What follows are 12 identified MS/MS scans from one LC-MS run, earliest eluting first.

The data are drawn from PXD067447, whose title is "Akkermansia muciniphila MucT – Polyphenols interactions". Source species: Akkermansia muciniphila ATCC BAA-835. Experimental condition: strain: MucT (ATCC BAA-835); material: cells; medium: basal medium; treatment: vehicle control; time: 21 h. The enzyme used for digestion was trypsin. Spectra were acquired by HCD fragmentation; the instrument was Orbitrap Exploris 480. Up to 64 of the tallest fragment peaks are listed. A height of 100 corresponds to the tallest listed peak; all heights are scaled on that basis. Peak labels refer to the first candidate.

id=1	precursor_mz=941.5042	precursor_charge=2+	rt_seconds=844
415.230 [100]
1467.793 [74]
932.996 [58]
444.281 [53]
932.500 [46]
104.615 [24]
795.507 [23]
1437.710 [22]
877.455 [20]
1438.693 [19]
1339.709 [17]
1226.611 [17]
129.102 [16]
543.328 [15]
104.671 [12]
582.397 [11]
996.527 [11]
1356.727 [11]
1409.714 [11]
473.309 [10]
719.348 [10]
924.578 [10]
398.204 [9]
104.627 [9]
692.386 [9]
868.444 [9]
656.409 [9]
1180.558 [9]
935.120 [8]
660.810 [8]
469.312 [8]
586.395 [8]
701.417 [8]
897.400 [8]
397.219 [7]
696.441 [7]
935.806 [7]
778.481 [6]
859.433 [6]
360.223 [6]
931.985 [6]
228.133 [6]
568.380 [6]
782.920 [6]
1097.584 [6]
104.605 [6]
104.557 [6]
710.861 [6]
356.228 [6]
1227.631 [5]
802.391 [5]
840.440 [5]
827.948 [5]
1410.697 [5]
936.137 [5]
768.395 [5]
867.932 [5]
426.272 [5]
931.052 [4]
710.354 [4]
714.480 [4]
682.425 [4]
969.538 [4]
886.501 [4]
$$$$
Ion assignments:
y1-H2O+ 129.102
b2+ 228.133
y4-H2O+ 397.219
y4-NH3+ 398.204
y4+ 415.230
y5+ 543.328
y6+ 656.409
y13++ 692.386
b15++ 782.920
y16++ 827.948
b17++ 868.444
y8+ 886.501
precursor-H2O++ 932.500
precursor-NH3++ 932.996
b10+ 996.527
b11+ 1097.584
b12+ 1226.611
b13+ 1339.709
b14+ 1467.793
Best candidate: VQVGDRGNAVTELKPNGK
Posterior probability: 90%
Error: -6.9 ppm; Share of listed intensity explained: 50%; Neutral mass: 1880.994 Da

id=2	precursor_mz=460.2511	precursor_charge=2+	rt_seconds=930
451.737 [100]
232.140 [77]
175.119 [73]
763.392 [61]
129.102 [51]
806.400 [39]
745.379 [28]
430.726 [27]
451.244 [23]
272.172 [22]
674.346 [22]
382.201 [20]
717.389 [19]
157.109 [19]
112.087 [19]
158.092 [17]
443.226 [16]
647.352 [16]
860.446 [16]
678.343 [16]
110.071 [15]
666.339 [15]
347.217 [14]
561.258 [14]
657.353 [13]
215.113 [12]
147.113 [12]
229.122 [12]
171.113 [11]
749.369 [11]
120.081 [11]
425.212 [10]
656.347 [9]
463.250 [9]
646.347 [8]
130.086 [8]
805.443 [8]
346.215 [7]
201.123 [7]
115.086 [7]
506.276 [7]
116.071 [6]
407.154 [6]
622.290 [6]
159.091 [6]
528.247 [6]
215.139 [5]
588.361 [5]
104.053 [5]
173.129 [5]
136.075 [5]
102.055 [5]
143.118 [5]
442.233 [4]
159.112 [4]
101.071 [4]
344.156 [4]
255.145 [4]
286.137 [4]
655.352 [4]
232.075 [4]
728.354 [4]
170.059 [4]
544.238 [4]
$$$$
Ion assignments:
imm(R-NH3) 112.087
imm(F) 120.081
y1-H2O+ 157.109
y1-NH3+ 158.092
y1+ 175.119
y7++ 382.201
precursor-H2O++ 451.244
precursor-NH3++ 451.737
b5-NH3+ 544.238
b5+ 561.258
a6+ 646.347
y6+ 666.339
b6+ 674.346
a7+ 717.389
b7-NH3+ 728.354
b7+ 745.379
y7+ 763.392
Best candidate: RPGCFLAR
Posterior probability: 99%
Error: +2.0 ppm; Share of listed intensity explained: 45%; Neutral mass: 918.488 Da

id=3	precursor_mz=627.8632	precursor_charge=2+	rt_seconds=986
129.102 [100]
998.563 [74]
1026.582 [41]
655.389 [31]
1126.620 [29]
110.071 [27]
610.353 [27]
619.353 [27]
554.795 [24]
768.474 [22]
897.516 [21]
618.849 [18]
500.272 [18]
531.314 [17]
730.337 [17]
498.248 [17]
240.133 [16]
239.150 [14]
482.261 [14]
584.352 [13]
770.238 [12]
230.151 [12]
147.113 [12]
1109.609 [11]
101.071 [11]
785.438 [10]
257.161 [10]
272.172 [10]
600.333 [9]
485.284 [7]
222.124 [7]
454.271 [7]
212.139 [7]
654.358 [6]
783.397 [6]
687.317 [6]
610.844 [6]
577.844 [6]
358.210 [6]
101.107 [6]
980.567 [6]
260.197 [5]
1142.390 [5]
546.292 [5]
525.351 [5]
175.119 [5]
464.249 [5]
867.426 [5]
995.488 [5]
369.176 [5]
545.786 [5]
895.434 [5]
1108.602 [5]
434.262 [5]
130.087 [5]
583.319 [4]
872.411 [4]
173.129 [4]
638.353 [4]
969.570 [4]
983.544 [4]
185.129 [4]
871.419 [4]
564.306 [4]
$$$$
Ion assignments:
imm(Q) 101.071
a1+ 101.107
y1+ 175.119
internal IA 185.129
b2-H2O+ 239.150
b2-NH3+ 240.133
b2+ 257.161
y2+ 272.172
b3+ 358.210
y4+ 485.284
y5+ 584.352
b5+ 600.333
precursor-NH3++ 619.353
y6+ 655.389
y7+ 768.474
y8+ 897.516
b9+ 983.544
y9+ 998.563
y10-H2O+ 1108.602
y10+ 1126.620
Best candidate: KQTEIAVNVPR
Posterior probability: 99%
Error: +2.1 ppm; Share of listed intensity explained: 38%; Neutral mass: 1253.712 Da

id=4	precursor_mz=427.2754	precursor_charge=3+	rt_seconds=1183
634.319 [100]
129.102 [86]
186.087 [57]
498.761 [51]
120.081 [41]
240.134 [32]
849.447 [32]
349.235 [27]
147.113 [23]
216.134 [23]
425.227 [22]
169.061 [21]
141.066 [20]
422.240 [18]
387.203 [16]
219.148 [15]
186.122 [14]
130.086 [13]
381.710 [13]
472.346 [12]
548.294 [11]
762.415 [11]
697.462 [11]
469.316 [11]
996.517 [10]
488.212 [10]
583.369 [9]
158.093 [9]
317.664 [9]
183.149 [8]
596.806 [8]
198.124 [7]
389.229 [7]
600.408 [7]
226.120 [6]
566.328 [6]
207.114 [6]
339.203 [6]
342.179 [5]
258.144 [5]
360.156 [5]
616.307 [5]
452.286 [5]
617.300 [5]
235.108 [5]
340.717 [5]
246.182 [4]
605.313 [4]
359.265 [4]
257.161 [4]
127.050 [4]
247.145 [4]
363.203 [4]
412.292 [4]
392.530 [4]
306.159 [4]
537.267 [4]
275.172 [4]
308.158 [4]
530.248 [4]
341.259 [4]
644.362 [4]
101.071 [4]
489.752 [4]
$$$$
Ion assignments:
imm(Q) 101.071
y1-H2O+ 129.102
y1-NH3+ 130.086
y1+ 147.113
y2+ 246.182
y6-NH3++ 340.717
b3+ 341.259
y6++ 349.235
y3+ 359.265
b4+ 412.292
b5-NH3+ 452.286
b5+ 469.316
y4+ 472.346
b6-NH3+ 566.328
y5+ 600.408
y6+ 697.462
Best candidate: KVIAGNPQLLVK
Posterior probability: 99%
Error: +1.6 ppm; Share of listed intensity explained: 25%; Neutral mass: 1278.804 Da
Apparently also in the isolation window: ANVFSKPDFQK, 3+, precursor 427.56. Ions: b2+ 186.087, y2+ 275.172, y3+ 422.240, y4+ 537.267, y5+ 634.319, y6+ 762.415, y7+ 849.447, y8+ 996.517

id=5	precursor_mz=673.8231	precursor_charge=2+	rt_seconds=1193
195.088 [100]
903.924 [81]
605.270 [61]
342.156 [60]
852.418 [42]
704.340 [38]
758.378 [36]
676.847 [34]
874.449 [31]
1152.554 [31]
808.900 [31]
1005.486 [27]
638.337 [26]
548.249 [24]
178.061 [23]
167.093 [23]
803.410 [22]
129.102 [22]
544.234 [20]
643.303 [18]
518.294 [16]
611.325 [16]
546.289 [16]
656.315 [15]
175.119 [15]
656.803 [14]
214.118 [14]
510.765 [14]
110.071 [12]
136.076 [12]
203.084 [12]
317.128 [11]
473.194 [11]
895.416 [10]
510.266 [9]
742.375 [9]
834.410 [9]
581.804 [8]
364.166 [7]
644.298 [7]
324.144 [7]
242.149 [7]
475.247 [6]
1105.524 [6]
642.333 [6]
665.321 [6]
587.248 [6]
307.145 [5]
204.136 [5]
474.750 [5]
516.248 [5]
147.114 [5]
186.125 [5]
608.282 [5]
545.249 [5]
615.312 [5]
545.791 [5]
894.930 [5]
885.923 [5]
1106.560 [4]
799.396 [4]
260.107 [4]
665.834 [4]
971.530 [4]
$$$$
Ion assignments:
imm(H) 110.071
y1-H2O+ 129.102
y1+ 147.114
a2+ 167.093
y2-H2O+ 186.125
b2+ 195.088
internal MA 203.084
y2+ 204.136
y3+ 307.145
b3-H2O+ 324.144
b3+ 342.156
y4+ 364.166
b4+ 473.194
b5+ 544.234
y6+ 548.249
y7+ 605.270
a6+ 615.312
b6+ 643.303
y8+ 704.340
b7+ 742.375
b8+ 799.396
y9+ 803.410
y10+ 874.449
y11+ 1005.486
y12+ 1152.554
Best candidate: GHFMAVVGPSGCGK
Posterior probability: 99%
Error: +3.4 ppm; Share of listed intensity explained: 51%; Neutral mass: 1345.632 Da

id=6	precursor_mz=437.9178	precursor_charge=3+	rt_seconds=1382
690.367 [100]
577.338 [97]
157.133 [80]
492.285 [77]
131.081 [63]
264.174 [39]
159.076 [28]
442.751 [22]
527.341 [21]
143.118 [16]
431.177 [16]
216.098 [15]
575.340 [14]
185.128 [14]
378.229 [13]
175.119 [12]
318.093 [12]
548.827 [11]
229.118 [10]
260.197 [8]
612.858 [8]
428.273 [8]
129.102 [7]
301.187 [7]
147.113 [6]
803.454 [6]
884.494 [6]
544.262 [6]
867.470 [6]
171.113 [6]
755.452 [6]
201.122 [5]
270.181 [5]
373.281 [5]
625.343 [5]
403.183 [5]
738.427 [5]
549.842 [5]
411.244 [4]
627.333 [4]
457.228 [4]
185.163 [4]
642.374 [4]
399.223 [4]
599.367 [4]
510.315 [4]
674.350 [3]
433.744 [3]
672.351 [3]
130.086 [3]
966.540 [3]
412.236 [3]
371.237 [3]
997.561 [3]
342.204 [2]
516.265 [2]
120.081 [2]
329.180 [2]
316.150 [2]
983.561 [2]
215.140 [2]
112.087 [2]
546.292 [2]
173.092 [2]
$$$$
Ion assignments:
imm(R-NH3) 112.087
a2+ 131.081
internal GI-CO 143.118
b2+ 159.076
internal GI 171.113
y1+ 175.119
internal VE-CO 201.122
b3+ 216.098
internal VE 229.118
y4++ 264.174
internal GIV 270.181
a4+ 301.187
b4+ 329.180
internal IVE 342.204
y6++ 378.229
internal GIVE 399.223
y3-NH3+ 411.244
y3+ 428.273
y7-H2O++ 433.744
y7++ 442.751
internal VELD 457.228
y8++ 492.285
y4-NH3+ 510.315
y4+ 527.341
y9++ 548.827
y10++ 577.338
y11++ 612.858
y5-NH3+ 625.343
y5+ 642.374
y6-NH3+ 738.427
y6+ 755.452
y7-NH3+ 867.470
y7+ 884.494
y8-NH3+ 966.540
y8+ 983.561
Best candidate: SAGIVELDVPRR
Posterior probability: 99%
Error: +0.7 ppm; Share of listed intensity explained: 62%; Neutral mass: 1310.732 Da

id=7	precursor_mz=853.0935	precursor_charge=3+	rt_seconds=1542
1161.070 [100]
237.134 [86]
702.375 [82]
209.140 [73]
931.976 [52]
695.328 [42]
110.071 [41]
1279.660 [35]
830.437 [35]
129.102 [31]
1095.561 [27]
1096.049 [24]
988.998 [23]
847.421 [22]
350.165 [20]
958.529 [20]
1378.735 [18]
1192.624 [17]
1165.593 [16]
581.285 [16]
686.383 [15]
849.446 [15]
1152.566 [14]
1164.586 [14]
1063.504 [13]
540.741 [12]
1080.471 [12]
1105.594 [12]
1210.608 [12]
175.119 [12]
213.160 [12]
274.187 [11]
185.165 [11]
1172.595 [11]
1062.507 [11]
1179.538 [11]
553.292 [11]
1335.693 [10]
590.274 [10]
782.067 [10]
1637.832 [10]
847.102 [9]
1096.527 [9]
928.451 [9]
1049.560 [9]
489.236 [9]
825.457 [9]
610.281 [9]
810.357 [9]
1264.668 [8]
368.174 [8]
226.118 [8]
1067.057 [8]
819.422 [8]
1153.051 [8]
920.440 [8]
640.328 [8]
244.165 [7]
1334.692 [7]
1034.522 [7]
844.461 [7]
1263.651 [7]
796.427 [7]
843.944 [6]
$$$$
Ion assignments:
imm(H) 110.071
y1+ 175.119
a2+ 209.140
internal PQ 226.118
b2+ 237.134
b3-H2O+ 350.165
b3+ 368.174
b10++ 489.236
b11++ 540.741
a6+ 553.292
b6+ 581.285
b12++ 590.274
y11++ 640.328
b7+ 695.328
y6+ 702.375
y15++ 819.422
y7+ 830.437
precursor-NH3+++ 847.421
b9+ 920.440
b18++ 928.451
y17++ 931.976
y8+ 958.529
y18++ 988.998
b21-NH3++ 1062.507
b11+ 1080.471
y21++ 1095.561
y9+ 1105.594
y22-NH3++ 1152.566
y22++ 1161.070
b12+ 1179.538
y10+ 1192.624
y23++ 1210.608
y11+ 1279.660
y12+ 1378.735
y15+ 1637.832
Best candidate: HVMGGVNPQGCVVSSFKQPSTLER
Posterior probability: 99%
Error: +0.4 ppm; Share of listed intensity explained: 74%; Neutral mass: 2556.259 Da

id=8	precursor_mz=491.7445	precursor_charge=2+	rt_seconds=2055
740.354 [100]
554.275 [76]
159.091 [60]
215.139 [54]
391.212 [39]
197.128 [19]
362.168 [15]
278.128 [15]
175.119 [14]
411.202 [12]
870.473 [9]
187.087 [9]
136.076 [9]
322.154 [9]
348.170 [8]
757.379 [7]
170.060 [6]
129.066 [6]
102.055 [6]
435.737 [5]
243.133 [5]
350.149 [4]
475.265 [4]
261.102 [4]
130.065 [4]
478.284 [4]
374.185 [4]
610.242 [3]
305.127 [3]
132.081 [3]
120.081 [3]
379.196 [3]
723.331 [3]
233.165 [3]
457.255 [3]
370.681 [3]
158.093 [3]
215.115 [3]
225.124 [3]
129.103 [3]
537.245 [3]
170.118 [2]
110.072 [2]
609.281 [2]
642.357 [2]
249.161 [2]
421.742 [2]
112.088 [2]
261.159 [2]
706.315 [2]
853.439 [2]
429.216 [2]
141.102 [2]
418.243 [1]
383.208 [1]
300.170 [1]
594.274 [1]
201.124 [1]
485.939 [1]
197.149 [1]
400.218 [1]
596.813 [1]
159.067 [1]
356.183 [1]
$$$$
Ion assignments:
a1+ 102.055
imm(R-NH3) 112.088
imm(Y) 136.076
y1-NH3+ 158.093
imm(W) 159.091
y1+ 175.119
a2+ 215.139
b2-H2O+ 225.124
b2+ 243.133
y2-NH3+ 261.102
y2+ 278.128
internal IW 300.170
internal WY-CO 322.154
internal WY 350.149
y5-NH3++ 362.168
y5++ 370.681
y3-NH3+ 374.185
y3+ 391.212
b3-H2O+ 411.202
b3+ 429.216
y4-NH3+ 537.245
y4+ 554.275
y5-NH3+ 723.331
y5+ 740.354
y6+ 853.439
Best candidate: EIWYLCR
Posterior probability: 99%
Error: +0.2 ppm; Share of listed intensity explained: 76%; Neutral mass: 981.474 Da

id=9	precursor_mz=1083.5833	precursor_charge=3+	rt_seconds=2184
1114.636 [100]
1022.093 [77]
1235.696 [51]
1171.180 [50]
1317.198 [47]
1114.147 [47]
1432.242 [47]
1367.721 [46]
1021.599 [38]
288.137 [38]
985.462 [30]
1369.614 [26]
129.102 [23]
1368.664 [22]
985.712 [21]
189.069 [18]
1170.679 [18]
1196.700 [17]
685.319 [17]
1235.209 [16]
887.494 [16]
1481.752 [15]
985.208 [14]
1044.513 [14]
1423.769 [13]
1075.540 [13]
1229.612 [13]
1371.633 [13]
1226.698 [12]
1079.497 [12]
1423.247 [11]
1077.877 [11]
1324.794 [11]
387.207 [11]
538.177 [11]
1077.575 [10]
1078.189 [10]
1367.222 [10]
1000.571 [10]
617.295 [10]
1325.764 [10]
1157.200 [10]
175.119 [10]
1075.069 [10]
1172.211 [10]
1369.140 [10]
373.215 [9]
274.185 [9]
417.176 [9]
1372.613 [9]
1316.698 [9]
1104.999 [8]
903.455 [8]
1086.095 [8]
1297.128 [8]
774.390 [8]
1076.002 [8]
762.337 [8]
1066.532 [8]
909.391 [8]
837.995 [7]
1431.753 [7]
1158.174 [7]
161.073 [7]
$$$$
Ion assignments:
a2+ 161.073
y1+ 175.119
b2+ 189.069
b3+ 288.137
y3+ 373.215
b4+ 387.207
b6+ 617.295
b7-H2O+ 762.337
b8+ 909.391
y20++ 1021.599
y20++ iso1 1022.093
b21-NH3++ 1075.540
precursor-H2O+++ 1077.575
b10+ 1079.497
y22++ 1114.147
y23++ 1170.679
y12+ 1196.700
y24-NH3++ 1226.698
y24++ 1235.209
y13+ 1324.794
y27-NH3++ 1423.247
y27++ 1431.753
Best candidate: GMVVETYEIGQPAAEHLVKGGGEVLVVLPTR
Posterior probability: 90%
Error: +0.2 ppm; Share of listed intensity explained: 34%; Neutral mass: 3247.728 Da

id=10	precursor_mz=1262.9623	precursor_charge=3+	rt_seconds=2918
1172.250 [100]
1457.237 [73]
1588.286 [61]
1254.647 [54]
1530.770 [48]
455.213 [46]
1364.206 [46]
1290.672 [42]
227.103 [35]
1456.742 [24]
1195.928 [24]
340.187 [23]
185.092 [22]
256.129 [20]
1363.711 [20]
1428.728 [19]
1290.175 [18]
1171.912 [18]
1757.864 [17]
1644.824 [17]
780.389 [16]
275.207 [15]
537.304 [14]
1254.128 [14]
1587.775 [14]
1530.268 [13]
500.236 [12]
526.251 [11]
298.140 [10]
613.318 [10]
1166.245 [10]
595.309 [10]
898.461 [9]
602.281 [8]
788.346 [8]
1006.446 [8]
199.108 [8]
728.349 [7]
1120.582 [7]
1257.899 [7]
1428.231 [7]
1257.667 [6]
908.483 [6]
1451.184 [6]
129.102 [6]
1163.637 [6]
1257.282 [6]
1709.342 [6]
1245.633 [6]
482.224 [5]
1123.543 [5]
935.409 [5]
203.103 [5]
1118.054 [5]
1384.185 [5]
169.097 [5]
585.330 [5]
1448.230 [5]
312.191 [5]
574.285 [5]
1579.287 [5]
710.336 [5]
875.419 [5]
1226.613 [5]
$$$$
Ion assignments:
y1-H2O+ 129.102
b2-H2O+ 185.092
b2+ 203.103
b3-H2O+ 256.129
y2+ 275.207
internal APE 298.140
internal PEI 340.187
internal PEID 455.213
b5-H2O+ 482.224
b5+ 500.236
y4+ 537.304
b6-H2O+ 595.309
internal PEIDF 602.281
b6+ 613.318
b7-H2O+ 710.336
b7+ 728.349
y7+ 780.389
b8+ 875.419
y8+ 908.483
y11+ 1163.637
y32+++ 1171.912
y23-H2O++ 1245.633
y23++ 1254.647
precursor-NH3+++ 1257.282
y24++ 1290.175
y24++ iso1 1290.672
y25++ 1363.711
y25++ iso1 1364.206
y26++ 1428.231
y26++ iso1 1428.728
y27-NH3++ 1448.230
y27++ 1456.742
y27++ iso1 1457.237
y28++ 1530.268
y29-NH3++ 1579.287
y29++ 1587.775
Best candidate: TTAPEIDFGEFAPATYAEWREAAVAALKGADFDKK
Posterior probability: 90%
Error: +1.9 ppm; Share of listed intensity explained: 58%; Neutral mass: 3785.865 Da

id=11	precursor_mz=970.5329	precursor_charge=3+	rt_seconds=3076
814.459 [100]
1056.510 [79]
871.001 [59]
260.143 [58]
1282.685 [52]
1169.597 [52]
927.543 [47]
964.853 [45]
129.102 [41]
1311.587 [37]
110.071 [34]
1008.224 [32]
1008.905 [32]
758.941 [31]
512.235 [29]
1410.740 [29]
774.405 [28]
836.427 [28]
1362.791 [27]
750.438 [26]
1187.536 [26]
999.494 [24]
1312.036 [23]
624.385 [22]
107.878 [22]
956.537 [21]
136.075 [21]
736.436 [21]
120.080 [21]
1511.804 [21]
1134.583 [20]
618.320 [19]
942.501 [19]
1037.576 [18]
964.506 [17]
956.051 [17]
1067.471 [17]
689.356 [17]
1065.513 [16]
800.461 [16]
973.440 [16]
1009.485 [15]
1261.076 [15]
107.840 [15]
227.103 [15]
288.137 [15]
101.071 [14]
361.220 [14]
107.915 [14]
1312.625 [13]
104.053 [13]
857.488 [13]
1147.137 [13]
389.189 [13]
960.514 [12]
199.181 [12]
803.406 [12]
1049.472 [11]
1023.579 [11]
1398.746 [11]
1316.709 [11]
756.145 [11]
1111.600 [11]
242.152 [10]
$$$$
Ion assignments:
imm(Q) 101.071
imm(H) 110.071
imm(F) 120.080
imm(Y) 136.075
internal QL 242.152
y3+ 361.220
y6+ 618.320
b6+ 624.385
y7+ 689.356
b15++ 750.438
y14++ 774.405
b16++ 814.459
y8+ 836.427
b17++ 871.001
b18++ 927.543
b19++ 956.051
precursor-NH3+++ 964.853
y9+ 999.494
b20++ 1037.576
y10+ 1056.510
y11+ 1169.597
y12+ 1282.685
b14+ 1362.791
y13+ 1410.740
Best candidate: RLPASVPVLGVCLGHQLLGYFAGAEVSR
Posterior probability: 90%
Error: +0.8 ppm; Share of listed intensity explained: 51%; Neutral mass: 2908.577 Da

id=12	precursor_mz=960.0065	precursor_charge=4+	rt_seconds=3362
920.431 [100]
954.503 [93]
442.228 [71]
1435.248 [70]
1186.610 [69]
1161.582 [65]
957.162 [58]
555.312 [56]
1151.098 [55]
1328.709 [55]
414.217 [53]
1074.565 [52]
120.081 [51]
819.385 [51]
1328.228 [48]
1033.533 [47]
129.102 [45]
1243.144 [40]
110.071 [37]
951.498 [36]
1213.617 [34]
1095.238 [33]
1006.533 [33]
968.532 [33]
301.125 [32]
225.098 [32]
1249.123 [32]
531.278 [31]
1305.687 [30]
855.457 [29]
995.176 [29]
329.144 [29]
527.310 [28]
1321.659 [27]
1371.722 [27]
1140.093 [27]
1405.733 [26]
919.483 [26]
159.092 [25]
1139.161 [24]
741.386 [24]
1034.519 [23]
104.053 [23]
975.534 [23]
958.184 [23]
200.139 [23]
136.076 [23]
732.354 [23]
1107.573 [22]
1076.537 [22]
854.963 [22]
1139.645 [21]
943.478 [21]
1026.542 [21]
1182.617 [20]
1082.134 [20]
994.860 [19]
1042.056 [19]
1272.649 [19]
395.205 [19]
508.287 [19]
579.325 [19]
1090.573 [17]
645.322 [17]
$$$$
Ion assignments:
y1-H2O+ 129.102
imm(W) 159.092
y2-H2O+ 200.139
b4+ 329.144
internal LWN 414.217
b5+ 442.228
y5+ 531.278
b6+ 555.312
y6+ 645.322
y7+ 732.354
b7+ 741.386
y8+ 819.385
y9+ 920.431
b9-NH3+ 951.498
y29+++ 957.162
b9+ 968.532
y30+++ 994.860
y20-H2O++ 1006.533
y10+ 1033.533
y12+ 1161.582
y29++ 1435.248
Best candidate: AGAELLWNLPGDLAADSILKKVDDAVGALTSSNPSEAK
Posterior probability: 90%
Error: +3.3 ppm; Share of listed intensity explained: 40%; Neutral mass: 3835.997 Da